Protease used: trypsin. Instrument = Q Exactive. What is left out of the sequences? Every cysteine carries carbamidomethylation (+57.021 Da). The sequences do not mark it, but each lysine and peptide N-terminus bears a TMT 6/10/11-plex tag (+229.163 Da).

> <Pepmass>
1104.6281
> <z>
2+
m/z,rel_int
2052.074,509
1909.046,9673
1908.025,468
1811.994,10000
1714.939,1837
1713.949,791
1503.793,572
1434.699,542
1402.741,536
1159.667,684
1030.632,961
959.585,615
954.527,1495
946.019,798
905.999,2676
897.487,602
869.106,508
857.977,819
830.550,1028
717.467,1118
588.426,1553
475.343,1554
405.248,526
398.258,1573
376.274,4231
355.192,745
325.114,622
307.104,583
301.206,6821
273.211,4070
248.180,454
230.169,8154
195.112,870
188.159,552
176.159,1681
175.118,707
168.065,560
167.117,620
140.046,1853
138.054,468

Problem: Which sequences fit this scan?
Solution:
1. APPPLTNEEAELELVK, confident, 99%

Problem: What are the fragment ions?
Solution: 167.117 -> int PP-CO, 195.112 -> int PP, 230.169 -> whole tag, 273.211 -> a1, 301.206 -> b1, 376.274 -> y1, 398.258 -> b2, 405.248 -> int PPPL, 475.343 -> y2, 588.426 -> y3, 717.467 -> y4, 830.550 -> y5, 897.487 -> y14-NH3²⁺, 905.999 -> y14²⁺, 946.019 -> y15-NH3²⁺, 954.527 -> y15²⁺, 959.585 -> y6, 1030.632 -> y7, 1159.667 -> y8, 1402.741 -> y10, 1503.793 -> y11, 1713.949 -> y13, 1908.025 -> y15

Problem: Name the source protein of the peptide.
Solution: ADF-H domain-containing protein (NEMVEDRAFT_v1g181605, A7RT59), residues 143 to 158.

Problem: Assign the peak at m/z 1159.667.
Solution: At m/z 1159.667 the ion is y8, which denotes the last 8 residues (EAELELVK), charge 1+.

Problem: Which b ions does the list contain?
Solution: b1 and b2.

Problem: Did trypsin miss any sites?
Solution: It has none.